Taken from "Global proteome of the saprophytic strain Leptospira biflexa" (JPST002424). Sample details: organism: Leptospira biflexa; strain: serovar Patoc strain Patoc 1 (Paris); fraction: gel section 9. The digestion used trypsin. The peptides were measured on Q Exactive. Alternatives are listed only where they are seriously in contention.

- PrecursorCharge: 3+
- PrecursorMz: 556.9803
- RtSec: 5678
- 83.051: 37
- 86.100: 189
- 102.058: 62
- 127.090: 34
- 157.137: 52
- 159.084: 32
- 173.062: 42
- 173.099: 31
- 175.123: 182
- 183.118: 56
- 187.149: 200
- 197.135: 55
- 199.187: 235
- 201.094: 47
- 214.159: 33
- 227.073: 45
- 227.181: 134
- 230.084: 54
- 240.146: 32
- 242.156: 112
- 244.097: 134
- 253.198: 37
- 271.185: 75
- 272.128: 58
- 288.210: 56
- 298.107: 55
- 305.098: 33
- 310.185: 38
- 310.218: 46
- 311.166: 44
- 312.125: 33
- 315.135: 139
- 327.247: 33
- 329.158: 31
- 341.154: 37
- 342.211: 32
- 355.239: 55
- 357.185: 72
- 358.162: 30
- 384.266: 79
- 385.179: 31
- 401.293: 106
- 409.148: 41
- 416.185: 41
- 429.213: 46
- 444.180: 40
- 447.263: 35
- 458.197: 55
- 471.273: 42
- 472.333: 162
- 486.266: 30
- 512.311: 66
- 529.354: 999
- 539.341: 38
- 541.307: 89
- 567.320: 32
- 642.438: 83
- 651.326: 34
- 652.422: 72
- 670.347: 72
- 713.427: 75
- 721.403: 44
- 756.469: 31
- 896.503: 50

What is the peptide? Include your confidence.
LLDQAEAGDNIGALLR
Confidence in the match: high

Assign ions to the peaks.
- y1, 175.123
- y2, 288.210
- y3, 401.293
- y4, 472.333
- y5, 529.354
- y6, 642.438
- y7, 756.469
- b2, 227.181
- b3, 342.211
- b5, 541.307
- b6, 670.347
- y2-NH3, 271.185
- y3-NH3, 384.266
- y5-NH3, 512.311
- a2, 199.187
- internal-GD, 173.062
- internal-AE-CO, 173.099
- internal-AE, 201.094
- internal-DN, 230.084
- internal-IGA, 242.156
- internal-DQ, 244.097
- internal-AEA, 272.128
- internal-DQA, 315.135
- internal-IGAL, 355.239
- internal-LDQ, 357.185
- internal-DQAE, 444.180
- immonium L/I, 86.100
- immonium E, 102.058